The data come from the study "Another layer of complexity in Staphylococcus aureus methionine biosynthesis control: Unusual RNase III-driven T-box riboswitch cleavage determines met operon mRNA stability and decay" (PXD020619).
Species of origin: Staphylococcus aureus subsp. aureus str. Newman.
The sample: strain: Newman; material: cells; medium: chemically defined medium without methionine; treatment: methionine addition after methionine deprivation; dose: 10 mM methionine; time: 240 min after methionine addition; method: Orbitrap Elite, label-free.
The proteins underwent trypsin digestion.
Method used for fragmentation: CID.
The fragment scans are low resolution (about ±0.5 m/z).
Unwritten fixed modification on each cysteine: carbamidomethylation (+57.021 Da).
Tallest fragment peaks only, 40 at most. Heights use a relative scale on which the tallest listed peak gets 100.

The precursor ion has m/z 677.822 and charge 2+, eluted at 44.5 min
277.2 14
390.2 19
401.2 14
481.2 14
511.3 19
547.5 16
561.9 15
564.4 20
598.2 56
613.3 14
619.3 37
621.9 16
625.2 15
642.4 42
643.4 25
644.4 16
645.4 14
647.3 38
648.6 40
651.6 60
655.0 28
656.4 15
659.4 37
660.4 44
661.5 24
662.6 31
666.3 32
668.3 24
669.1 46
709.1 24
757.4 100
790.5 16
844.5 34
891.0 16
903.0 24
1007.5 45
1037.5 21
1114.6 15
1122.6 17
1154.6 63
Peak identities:
- y5, 598.2
- y10, 1154.6
- b4, 401.2
- b7 +KEV, 757.4
- b8 +S, 844.5
- b9 +Y, 1007.5
- b10 +D, 1122.6
- b10²⁺, 561.9
- b11²⁺ +D, 619.3
- y4 or b5-H2O, 511.3
- p-H2O²⁺, 669.1
Proposed peptide: TVAEKEVSYDDV
Conf.: near certain, 99%
Modified residues: none; Formula: C58H91N13O24; Calculated monoisotopic mass: 1353.6300 Da; Share of listed intensity explained: 38%; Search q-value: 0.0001; Taxon: Staphylococcus aureus; Observed mass: 1353.629 Da; Residues the ladder does not order: T1-V2, A3-E4, K5-V7